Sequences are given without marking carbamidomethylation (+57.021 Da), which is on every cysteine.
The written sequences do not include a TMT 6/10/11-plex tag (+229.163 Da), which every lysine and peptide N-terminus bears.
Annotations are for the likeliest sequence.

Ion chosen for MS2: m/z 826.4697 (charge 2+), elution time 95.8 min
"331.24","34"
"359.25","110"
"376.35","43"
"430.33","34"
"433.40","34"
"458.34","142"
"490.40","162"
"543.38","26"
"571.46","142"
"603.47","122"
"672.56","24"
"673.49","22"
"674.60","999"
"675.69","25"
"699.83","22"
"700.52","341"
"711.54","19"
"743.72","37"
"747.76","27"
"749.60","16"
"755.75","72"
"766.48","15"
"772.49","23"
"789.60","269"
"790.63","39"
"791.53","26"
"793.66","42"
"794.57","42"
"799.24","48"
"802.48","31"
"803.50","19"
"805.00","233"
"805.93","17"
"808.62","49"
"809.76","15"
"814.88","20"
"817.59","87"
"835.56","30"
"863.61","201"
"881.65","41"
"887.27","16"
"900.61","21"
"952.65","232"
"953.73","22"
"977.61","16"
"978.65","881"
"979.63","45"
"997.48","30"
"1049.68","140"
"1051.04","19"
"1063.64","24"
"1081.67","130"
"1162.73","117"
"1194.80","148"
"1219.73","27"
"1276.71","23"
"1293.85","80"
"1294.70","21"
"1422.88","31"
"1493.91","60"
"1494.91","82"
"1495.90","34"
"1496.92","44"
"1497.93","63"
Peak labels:
mz,ion
376.35,y1
433.40,y2
490.40,y3
603.47,y4
674.60,y5
789.60,y6
952.65,y7
1081.67,y8
1194.80,y9
1293.85,y10
359.25,b1
458.34,b2
571.46,b3
700.52,b4
863.61,b5
978.65,b6
1049.68,b7
1162.73,b8
1219.73,b9
772.49,y6-NH3
1063.64,y8-H2O
331.24,a1
430.33,a2
543.38,a3
672.56,a4
835.56,a5
817.59,p-H2O(2+)
675.69,y5 M+1
790.63,y6 M+1
953.73,y7 M+1
979.63,b6 M+1
1294.70,y10 M+1
Ranked matches: {"EVLEYN[Deamidated]AIGGK": 0.99}
Modified residues: deamidation on N6
Formula: C69[13C]8H124N14[15N]2O23
Share of listed intensity explained: 79%
Backbone bonds with an ion: 10 of 10
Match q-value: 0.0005
Protein match: Farnesyl pyrophosphate synthase (FDPS, P14324)
Protein positions: 113-123
Neutral mass: 1650.925 Da
Order not fixed by the main ion series: none

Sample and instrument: Species of origin: Homo sapiens. Sample conditions: run type: fraction series; strain: Jurkat; material: cells; health: T-cell acute lymphoblastic leukemia cell line; time: 4 hours; tmt channels: vehicle (DMSO) x3, ALV1 1 µM, ALV2 1 µM; fraction: 18. Digestion enzyme: trypsin. How were the spectra acquired? On Orbitrap Fusion Lumos, using CID. Fragment masses are of low resolution, good to about 0.5 m/z.